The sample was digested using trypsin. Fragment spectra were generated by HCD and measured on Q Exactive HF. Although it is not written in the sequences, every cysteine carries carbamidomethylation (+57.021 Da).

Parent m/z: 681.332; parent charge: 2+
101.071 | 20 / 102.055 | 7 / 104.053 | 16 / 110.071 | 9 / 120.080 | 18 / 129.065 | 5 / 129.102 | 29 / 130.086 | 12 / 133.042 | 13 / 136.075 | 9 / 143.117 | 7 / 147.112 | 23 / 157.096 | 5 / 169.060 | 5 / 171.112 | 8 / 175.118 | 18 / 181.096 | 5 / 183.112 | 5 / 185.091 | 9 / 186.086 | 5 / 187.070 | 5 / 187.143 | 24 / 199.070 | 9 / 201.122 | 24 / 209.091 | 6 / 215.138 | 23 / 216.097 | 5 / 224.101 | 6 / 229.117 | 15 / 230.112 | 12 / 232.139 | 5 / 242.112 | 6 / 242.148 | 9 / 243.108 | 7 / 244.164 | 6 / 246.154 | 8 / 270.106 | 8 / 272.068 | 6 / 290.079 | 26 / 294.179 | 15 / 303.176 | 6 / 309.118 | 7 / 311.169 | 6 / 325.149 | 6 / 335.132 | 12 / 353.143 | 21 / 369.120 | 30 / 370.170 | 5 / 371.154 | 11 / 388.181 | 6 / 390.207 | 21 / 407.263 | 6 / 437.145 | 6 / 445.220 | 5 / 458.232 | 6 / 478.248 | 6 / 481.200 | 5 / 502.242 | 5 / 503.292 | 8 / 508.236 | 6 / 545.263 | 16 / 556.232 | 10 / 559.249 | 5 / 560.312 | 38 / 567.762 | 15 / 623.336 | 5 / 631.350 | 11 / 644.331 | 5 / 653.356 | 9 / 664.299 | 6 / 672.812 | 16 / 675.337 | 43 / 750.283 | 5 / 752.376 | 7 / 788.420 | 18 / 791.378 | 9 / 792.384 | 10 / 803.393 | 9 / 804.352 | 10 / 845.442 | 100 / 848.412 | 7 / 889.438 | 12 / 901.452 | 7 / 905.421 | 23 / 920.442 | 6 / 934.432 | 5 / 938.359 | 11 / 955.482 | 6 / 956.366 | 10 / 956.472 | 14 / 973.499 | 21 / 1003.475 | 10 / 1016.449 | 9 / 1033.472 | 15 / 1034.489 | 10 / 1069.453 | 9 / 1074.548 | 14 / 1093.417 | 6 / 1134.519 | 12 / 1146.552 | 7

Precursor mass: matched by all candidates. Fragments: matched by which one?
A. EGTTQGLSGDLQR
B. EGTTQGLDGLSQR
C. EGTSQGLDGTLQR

Choose B, EGTTQGLDGLSQR. The b and y ions that match come to 8 for A, 11 for B and 4 for C.

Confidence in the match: secure, 99%
Annotation:
101.071 → imm. Q
102.055 → a1
169.060 → b2-H2O
175.118 → y1
187.070 → b2
270.106 → b3-H2O
303.176 → y2
371.154 → b4-H2O
388.181 → internal GTTQ
390.207 → y3
478.248 → y9-H2O++
503.292 → y4
556.232 → b6-H2O
560.312 → y5
672.812 → precursor-NH3++
675.337 → y6
788.420 → y7
845.442 → y8
955.482 → y9-H2O
956.472 → y9-NH3
973.499 → y9
1074.548 → y10